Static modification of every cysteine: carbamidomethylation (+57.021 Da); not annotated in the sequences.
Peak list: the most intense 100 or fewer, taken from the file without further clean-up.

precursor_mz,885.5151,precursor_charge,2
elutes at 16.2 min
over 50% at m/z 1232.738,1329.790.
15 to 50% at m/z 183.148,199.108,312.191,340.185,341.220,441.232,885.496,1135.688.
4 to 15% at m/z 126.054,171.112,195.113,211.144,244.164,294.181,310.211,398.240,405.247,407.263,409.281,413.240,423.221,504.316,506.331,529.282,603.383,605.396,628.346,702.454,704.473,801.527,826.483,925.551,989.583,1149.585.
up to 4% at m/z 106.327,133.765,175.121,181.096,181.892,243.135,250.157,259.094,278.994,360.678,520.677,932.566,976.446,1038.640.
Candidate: TPLEPPPIVVVVMGPPK (very strong, 99%)
Modified residues: none | Calculated monoisotopic mass: 1769.0161 Da | Mass error: -0.3 ppm | Order not shown by the fragments: T1-P2, P16-K17
Assignments:
244.164 y2+
341.220 y3+
398.240 y4+
529.282 y5+
628.346 y6+
826.483 y8+
925.551 y9+
1038.640 y10+
1135.688 y11+
1232.738 y12+
1329.790 y13+
199.108 b2+
312.191 b3+
441.232 b4+
181.096 b2-H2O+
294.181 b3-H2O+
423.221 b4-H2O+
171.112 a2+
413.240 a4+
183.148 internal PL-CO
195.113 internal PP
211.144 internal PL
243.135 internal LE
310.211 internal PIV
340.185 internal PLE
405.247 internal PPPI
407.263 internal PPIV
409.281 internal PIVV
504.316 internal PPPIV
506.331 internal PPIVV
603.383 internal PPPIVV
605.396 internal PPIVVV

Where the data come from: For digestion, trypsin was used. The data come from Orbitrap Fusion Lumos.